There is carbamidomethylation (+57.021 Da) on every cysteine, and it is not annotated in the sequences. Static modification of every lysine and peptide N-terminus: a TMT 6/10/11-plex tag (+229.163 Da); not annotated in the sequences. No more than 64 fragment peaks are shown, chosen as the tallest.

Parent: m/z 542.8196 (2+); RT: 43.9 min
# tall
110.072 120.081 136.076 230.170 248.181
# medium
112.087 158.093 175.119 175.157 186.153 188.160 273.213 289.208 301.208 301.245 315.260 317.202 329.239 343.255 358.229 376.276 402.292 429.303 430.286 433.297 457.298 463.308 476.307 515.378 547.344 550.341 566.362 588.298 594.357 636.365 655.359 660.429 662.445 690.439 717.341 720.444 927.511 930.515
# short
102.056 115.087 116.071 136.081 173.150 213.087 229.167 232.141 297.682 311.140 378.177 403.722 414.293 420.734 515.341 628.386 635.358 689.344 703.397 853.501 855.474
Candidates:
* SILFYGR (0.45)
* SLLFYGR (0.45)
Mass alone cannot separate the I and L versions.
Measured neutral mass: 1083.625 Da
Ions assigned (first sequence):
m/z 112.087: Imm-R-NH3
m/z 120.081: Imm-F
m/z 136.076: Imm-Y
m/z 158.093: y(1)-NH3
m/z 175.119: y(1)
m/z 230.170: intact tag
m/z 232.141: y(2)
m/z 289.208: a(1)
m/z 317.202: b(1)
m/z 378.177: y(3)-NH3
m/z 402.292: a(2)
m/z 430.286: b(2)
m/z 515.378: a(3)
m/z 655.359: y(5)
m/z 662.445: a(4)
m/z 690.439: b(4)
m/z 853.501: b(5)

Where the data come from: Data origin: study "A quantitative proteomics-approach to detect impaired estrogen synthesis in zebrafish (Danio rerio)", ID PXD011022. The biological source of the sample is Danio rerio. Recorded for this sample: material: testis; time: 21 days exposure. Digestion of the proteins employed trypsin. MS/MS acquired on Q Exactive.